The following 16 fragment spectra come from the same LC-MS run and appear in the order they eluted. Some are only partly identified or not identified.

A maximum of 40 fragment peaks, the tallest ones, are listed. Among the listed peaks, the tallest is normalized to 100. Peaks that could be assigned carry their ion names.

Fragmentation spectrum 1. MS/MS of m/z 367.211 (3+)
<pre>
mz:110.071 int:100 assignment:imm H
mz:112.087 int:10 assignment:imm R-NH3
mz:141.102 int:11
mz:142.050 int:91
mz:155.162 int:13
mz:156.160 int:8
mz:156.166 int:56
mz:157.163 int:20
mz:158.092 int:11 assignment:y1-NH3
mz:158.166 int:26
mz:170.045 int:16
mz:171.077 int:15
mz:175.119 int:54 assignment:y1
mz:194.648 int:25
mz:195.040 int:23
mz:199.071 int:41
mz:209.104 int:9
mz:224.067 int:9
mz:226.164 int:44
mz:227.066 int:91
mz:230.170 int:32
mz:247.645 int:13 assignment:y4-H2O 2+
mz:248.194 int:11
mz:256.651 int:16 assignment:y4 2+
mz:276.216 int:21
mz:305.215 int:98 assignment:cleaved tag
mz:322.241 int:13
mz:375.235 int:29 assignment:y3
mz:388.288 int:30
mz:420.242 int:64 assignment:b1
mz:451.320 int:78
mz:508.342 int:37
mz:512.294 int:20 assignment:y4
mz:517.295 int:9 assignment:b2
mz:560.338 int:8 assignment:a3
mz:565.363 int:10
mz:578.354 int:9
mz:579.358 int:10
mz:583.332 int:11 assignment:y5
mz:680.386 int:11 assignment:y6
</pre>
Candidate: (+304.21)-DPAHTVR
Chance of being right: 99%
Theoretical neutral mass: 1098.6106 Da; Species: Homo sapiens

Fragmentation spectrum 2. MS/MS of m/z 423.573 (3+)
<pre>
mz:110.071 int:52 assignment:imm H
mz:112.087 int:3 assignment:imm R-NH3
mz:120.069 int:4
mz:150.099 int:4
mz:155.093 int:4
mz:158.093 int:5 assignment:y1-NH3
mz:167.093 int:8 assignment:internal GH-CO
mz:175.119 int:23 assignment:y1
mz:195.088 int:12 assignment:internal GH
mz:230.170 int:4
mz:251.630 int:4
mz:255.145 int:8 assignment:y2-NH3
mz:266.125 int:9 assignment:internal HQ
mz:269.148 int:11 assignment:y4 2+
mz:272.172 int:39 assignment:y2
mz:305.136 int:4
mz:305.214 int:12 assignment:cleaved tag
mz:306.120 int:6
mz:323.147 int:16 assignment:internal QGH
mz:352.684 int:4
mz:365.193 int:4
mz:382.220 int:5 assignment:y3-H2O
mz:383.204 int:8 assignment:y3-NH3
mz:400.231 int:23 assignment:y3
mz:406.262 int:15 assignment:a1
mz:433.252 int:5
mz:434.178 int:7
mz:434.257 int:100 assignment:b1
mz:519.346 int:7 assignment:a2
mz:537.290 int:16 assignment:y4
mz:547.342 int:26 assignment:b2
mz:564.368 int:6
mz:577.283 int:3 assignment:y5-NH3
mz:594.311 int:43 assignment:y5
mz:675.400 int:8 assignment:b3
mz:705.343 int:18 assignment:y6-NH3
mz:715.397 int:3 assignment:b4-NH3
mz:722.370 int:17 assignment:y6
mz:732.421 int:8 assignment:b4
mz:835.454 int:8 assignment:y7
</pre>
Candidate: (+304.21)-EIQGHQPR
Chance of being right: 99%
Theoretical neutral mass: 1267.6958 Da; Species: Homo sapiens

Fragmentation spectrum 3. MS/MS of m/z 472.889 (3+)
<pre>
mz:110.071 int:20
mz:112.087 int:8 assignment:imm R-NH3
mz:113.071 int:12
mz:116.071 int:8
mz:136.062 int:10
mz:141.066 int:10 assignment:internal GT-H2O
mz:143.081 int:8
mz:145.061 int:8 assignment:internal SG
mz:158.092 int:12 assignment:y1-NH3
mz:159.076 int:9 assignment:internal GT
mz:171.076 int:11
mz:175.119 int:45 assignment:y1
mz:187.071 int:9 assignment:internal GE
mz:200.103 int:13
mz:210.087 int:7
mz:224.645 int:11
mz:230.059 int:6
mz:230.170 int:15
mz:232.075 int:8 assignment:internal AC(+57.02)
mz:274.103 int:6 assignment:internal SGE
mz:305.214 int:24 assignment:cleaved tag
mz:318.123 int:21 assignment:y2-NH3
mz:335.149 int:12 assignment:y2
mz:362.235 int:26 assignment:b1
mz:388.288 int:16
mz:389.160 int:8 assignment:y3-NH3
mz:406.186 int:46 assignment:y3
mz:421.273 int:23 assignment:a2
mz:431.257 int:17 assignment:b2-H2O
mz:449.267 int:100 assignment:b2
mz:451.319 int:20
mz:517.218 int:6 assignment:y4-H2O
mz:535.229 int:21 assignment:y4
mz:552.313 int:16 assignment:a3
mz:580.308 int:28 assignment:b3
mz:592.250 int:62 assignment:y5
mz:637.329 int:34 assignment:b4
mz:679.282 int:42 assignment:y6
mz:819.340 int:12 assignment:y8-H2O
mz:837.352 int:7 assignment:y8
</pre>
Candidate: (+304.21)-GSMGTSGEAC(+57.02)R
Chance of being right: 99%
Theoretical neutral mass: 1415.6458 Da; Species: Homo sapiens

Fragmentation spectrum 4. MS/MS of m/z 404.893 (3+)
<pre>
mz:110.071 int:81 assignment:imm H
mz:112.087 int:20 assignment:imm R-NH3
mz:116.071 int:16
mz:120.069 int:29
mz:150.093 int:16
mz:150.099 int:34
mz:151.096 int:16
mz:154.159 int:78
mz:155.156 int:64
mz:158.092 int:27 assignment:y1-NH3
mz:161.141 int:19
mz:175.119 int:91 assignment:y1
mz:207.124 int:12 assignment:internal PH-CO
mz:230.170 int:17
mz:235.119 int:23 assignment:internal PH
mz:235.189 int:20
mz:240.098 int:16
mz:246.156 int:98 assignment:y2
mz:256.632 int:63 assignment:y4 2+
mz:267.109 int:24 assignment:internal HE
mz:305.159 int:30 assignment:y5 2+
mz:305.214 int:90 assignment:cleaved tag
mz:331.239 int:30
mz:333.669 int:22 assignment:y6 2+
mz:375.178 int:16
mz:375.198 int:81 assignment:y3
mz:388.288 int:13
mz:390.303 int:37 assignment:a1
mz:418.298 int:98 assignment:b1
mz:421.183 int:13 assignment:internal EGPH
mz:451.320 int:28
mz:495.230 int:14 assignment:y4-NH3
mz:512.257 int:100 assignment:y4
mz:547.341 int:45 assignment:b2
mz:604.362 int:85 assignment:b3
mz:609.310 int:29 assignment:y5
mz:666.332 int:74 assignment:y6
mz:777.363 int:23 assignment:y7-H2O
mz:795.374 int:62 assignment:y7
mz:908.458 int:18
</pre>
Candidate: (+304.21)-LEGPHEAR
Chance of being right: 99%
Theoretical neutral mass: 1211.6583 Da; Species: Homo sapiens

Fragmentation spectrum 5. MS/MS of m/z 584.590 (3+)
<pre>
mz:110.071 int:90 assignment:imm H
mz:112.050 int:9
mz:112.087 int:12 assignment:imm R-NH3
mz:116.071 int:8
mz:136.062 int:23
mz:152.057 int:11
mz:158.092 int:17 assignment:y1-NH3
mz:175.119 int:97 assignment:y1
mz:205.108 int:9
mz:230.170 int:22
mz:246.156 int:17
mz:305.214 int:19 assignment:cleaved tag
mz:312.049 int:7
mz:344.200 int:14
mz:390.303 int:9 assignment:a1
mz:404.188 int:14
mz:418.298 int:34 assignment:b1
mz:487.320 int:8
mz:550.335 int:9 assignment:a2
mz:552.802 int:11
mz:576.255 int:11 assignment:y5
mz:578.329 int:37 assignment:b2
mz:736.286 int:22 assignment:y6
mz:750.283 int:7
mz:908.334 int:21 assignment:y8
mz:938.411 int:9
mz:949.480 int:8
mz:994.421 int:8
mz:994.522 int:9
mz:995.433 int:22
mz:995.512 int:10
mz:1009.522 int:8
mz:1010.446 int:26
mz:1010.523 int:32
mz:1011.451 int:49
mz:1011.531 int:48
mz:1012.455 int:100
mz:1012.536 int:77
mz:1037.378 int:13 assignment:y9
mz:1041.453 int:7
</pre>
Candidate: (+304.21)-LC(+57.02)HEGDC(+57.02)GPC(+57.02)SR
Chance of being right: 99%
Theoretical neutral mass: 1750.7510 Da; Species: Homo sapiens

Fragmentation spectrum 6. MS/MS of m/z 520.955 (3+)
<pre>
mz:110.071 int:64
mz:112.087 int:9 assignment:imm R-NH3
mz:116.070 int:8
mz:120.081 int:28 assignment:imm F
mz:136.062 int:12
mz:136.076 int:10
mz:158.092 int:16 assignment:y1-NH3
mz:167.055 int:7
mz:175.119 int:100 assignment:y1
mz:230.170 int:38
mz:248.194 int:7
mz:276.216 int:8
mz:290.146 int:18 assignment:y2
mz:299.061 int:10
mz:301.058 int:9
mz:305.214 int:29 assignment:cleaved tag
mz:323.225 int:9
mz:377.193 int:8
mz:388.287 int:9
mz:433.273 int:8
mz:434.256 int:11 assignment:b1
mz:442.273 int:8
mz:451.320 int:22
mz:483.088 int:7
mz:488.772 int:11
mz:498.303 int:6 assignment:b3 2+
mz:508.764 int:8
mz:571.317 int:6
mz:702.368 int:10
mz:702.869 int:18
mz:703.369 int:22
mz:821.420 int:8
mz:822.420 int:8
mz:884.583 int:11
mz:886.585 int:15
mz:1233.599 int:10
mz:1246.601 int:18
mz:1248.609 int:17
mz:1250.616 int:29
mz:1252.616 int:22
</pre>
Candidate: (+304.21)-EEK(+304.21)FEDR
Chance of being right: 95%
Theoretical neutral mass: 1559.8441 Da; Species: Homo sapiens

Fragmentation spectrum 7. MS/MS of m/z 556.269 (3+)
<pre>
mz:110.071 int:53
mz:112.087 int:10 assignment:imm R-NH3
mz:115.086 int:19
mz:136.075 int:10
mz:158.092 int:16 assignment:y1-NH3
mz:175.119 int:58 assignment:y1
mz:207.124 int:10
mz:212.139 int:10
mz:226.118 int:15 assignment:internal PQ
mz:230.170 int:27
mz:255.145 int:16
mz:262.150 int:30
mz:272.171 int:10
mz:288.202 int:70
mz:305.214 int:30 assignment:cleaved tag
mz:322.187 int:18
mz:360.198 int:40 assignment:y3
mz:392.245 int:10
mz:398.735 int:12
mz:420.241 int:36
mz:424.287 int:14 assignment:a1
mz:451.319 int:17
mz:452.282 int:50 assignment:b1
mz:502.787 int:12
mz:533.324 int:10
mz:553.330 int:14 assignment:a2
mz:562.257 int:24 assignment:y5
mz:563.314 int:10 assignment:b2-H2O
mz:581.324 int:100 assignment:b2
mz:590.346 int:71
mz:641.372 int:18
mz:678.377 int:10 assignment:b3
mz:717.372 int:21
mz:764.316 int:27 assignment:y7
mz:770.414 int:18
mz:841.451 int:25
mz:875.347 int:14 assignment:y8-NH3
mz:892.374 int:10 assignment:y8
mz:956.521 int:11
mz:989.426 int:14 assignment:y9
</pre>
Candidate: (+304.21)-FEPPQSDSDGQR
Chance of being right: 99%
Theoretical neutral mass: 1665.7919 Da; Species: Homo sapiens

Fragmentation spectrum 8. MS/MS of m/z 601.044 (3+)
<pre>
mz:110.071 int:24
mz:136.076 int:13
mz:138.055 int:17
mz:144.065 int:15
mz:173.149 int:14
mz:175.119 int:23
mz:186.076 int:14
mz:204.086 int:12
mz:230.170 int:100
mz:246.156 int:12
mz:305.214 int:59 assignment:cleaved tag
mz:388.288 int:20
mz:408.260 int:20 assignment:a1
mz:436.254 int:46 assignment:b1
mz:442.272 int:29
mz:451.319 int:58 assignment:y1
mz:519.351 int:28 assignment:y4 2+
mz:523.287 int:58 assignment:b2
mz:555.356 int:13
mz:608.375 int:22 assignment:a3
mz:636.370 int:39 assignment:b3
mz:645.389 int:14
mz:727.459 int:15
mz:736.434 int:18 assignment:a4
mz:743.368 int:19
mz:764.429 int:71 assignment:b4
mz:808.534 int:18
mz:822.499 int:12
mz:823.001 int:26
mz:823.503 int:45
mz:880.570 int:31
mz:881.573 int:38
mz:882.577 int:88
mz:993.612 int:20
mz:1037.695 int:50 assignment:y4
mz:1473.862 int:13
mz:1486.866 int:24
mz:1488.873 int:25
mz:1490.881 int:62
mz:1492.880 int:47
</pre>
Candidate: (+304.21)-MSIQPGK(+304.21)K(+304.21)
Chance of being right: 99%
Theoretical neutral mass: 1800.1113 Da; Species: Homo sapiens

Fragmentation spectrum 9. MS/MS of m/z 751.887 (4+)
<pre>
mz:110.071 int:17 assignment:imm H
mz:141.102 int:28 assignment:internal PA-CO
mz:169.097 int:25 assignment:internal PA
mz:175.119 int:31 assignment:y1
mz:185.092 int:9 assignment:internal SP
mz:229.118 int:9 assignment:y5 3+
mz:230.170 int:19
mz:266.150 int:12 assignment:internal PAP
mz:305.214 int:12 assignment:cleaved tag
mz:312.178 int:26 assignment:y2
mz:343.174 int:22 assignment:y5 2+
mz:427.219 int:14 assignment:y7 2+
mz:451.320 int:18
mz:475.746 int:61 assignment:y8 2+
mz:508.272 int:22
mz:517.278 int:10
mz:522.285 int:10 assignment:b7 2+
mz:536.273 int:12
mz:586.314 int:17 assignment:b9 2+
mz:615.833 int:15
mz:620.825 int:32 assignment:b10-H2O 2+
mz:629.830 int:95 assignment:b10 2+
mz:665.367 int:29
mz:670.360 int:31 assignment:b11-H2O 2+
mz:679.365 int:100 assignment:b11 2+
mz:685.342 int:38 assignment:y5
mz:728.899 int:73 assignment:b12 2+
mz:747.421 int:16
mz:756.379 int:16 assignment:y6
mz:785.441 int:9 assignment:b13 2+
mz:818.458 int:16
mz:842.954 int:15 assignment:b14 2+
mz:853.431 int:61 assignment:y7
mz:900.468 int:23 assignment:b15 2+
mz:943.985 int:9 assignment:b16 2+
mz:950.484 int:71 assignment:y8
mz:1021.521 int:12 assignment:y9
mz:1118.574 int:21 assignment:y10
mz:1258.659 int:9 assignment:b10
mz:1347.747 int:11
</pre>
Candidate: (+304.21)-RMPPGAEAGSVVLDDSPAPPAPFEHR
Chance of being right: 99%
Theoretical neutral mass: 3003.5197 Da; Species: Homo sapiens

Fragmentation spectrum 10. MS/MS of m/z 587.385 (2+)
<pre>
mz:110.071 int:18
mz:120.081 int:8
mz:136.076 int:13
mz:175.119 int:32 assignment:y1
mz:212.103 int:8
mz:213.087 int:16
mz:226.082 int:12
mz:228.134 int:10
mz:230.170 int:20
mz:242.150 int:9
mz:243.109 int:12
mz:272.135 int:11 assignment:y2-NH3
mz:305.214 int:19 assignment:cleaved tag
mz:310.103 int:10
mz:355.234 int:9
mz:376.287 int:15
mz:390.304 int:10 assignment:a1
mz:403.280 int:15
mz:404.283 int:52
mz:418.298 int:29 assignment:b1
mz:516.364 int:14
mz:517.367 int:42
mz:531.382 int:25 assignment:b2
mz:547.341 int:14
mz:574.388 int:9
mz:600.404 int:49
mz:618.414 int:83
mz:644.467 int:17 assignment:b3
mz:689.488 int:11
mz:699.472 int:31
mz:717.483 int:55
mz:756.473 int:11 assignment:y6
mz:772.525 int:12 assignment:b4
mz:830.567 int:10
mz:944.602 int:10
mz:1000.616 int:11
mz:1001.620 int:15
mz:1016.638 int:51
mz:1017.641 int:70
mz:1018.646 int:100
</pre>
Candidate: (+304.21)-IILQLNR
Chance of being right: 95%
Theoretical neutral mass: 1172.7566 Da; Species: Homo sapiens

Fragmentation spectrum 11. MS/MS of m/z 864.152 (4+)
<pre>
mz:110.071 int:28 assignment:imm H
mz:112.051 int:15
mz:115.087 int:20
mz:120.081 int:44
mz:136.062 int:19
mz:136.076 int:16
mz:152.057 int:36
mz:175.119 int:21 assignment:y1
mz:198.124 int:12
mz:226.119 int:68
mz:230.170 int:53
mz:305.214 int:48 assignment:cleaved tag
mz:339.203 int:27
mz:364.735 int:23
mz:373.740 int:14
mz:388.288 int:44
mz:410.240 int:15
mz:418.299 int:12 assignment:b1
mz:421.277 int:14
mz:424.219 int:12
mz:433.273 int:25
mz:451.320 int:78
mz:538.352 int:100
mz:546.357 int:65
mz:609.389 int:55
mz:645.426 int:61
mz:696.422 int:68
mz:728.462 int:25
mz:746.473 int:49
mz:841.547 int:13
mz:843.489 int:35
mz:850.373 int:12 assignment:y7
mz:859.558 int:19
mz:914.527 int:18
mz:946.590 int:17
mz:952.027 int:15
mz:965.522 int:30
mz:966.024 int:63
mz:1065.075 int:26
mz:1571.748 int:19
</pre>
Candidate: (+304.21)-IMEEGMGQTISC(+57.02)PAHGC(+57.02)DILVDDNTVMR
Chance of being right: 60%

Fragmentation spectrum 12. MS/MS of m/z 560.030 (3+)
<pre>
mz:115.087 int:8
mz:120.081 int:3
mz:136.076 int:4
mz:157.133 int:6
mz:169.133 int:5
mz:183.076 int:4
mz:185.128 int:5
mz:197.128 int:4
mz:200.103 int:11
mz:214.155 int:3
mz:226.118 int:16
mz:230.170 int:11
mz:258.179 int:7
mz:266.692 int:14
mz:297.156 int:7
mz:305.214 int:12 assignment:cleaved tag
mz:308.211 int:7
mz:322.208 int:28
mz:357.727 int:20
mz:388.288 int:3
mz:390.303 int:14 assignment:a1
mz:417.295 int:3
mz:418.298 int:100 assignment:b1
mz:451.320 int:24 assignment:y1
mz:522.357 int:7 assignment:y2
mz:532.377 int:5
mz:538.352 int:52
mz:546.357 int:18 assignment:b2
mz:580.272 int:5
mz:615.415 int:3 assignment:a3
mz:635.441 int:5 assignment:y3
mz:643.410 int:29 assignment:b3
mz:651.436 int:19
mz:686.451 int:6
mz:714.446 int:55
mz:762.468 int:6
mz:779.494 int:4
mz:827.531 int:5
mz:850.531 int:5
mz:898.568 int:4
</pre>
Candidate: (+304.21)-LQPVSTILAK(+304.21)
Chance of being right: 99%
Theoretical neutral mass: 1677.0686 Da; Species: Homo sapiens
Apparently also in the isolation window: (+304.21)-IPQAIAQLSK(+304.21)/3 at m/z 559.69, with y2 538.35, y3 651.44, b4 714.45, y4 779.49, b5 827.53, y5 850.53, b6 898.57

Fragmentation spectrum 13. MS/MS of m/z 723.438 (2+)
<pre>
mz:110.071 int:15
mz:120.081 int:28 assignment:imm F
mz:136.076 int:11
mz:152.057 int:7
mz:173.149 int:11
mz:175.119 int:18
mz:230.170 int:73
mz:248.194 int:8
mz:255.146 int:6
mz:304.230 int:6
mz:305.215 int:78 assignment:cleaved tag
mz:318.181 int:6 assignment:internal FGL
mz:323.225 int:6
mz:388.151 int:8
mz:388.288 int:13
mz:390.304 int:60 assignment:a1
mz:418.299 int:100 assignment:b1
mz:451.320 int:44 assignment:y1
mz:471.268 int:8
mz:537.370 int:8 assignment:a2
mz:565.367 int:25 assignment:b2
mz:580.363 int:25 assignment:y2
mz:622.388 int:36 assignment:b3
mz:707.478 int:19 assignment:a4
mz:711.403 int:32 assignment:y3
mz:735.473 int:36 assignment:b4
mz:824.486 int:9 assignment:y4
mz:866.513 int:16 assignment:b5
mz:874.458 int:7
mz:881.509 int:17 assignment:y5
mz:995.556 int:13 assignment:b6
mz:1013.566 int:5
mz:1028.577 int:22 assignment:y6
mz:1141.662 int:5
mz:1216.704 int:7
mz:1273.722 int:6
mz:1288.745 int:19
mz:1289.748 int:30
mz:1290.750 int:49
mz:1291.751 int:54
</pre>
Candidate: (+304.21)-IFGLMEK(+304.21)
Chance of being right: 99%
Theoretical neutral mass: 1444.8609 Da; Species: Homo sapiens

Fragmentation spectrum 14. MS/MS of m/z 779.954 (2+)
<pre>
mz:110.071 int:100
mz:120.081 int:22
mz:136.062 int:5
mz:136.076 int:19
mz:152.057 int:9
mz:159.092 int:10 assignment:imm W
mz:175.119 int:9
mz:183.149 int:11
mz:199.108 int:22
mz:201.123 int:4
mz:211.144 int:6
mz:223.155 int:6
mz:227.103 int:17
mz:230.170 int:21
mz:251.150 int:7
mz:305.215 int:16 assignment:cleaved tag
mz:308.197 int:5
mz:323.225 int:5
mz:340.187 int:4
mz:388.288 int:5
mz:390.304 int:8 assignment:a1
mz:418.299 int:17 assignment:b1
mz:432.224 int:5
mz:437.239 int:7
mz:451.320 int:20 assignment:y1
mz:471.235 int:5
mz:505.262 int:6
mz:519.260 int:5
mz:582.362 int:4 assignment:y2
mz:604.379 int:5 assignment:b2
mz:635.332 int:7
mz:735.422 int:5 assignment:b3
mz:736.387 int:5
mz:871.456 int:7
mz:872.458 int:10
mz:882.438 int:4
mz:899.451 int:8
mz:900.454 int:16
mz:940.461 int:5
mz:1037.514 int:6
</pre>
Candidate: (+304.21)-IWMLEMK(+304.21)
Chance of being right: 90%
Theoretical neutral mass: 1557.8908 Da; Species: Homo sapiens

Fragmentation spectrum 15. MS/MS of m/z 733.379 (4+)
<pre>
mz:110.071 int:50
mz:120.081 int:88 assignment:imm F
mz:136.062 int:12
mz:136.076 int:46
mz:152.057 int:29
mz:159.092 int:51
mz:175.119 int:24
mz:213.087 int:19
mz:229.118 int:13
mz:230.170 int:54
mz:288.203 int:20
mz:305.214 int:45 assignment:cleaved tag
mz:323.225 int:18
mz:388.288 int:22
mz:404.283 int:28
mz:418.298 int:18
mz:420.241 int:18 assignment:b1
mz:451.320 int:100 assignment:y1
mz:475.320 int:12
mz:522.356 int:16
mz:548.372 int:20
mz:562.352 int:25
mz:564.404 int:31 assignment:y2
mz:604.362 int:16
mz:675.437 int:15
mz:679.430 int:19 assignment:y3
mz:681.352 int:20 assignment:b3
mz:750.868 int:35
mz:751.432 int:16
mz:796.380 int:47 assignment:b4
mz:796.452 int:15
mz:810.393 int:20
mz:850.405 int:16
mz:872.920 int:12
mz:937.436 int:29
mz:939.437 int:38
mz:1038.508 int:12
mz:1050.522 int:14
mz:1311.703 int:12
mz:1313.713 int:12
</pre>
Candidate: (+304.21)-DFNDPSQDPDFTQVVELDLK(+304.21)
Chance of being right: 90%
Theoretical neutral mass: 2929.4842 Da; Species: Homo sapiens

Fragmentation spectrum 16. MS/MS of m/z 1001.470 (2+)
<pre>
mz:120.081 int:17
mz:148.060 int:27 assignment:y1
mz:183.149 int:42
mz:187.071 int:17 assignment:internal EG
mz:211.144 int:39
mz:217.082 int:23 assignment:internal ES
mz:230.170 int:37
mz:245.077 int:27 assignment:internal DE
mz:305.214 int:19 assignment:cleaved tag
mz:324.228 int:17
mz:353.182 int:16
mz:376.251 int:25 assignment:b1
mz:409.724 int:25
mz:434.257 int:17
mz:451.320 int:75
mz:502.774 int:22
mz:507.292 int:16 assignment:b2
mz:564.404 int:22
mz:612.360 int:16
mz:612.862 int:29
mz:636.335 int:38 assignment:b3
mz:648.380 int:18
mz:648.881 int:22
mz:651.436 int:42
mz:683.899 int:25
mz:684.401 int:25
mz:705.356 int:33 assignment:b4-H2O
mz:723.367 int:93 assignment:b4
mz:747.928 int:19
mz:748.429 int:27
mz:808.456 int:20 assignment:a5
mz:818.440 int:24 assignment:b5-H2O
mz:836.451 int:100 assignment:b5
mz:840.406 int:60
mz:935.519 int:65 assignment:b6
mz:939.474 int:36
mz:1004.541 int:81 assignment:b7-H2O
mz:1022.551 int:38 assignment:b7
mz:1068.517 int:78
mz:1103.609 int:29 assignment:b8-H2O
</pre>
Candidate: (+304.21)-AMESLVSVMTDEEGAE
Chance of being right: 99%
Theoretical neutral mass: 2000.9243 Da
Apparently also in the isolation window: (+304.21)-EYNEVEPIILSVGEEDEVSIK(+304.21)/3 at m/z 1000.54, with y1 451.32, y2 564.40, y3 651.44, b4 840.41, b5 939.47, b6 1068.52

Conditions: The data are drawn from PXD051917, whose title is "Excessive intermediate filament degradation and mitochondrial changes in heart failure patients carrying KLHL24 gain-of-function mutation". Source organism: Homo sapiens. The digest was prepared with trypsin. Mass spectrometer Orbitrap Exploris 480, fragmentation HCD.